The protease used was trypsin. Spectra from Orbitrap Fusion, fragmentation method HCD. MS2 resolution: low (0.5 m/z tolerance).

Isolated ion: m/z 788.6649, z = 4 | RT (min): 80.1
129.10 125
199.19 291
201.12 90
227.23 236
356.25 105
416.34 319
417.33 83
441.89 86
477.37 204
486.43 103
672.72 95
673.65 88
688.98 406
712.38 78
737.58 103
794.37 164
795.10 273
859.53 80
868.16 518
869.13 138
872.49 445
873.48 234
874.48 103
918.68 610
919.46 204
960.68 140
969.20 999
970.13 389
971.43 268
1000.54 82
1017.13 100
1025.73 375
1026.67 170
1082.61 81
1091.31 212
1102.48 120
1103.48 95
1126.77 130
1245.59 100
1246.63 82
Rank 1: LLEAK(carb)NSTAMLTTFNEVNMKPIMDLRK (prob. 75%); alternatively none of these (prob. 25%)
Precursor neutral mass: 3150.630 Da
Marked peaks:
129.10 → y1-H2O
199.19 → a2
227.23 → b2
356.25 → b3
416.34 → y3
417.33 → y3 13C
486.43 → b9²⁺
712.38 → b6
737.58 → y12²⁺
794.37 → y13²⁺
868.16 → y14²⁺
872.49 → y7
873.48 → y7 13C
918.68 → y15²⁺
969.20 → y16²⁺
971.43 → b9
1000.54 → y8
1025.73 → y17²⁺
1091.31 → y18²⁺
1102.48 → b10
1103.48 → b10 13C
1126.77 → y19²⁺
1245.59 → b22²⁺ or y10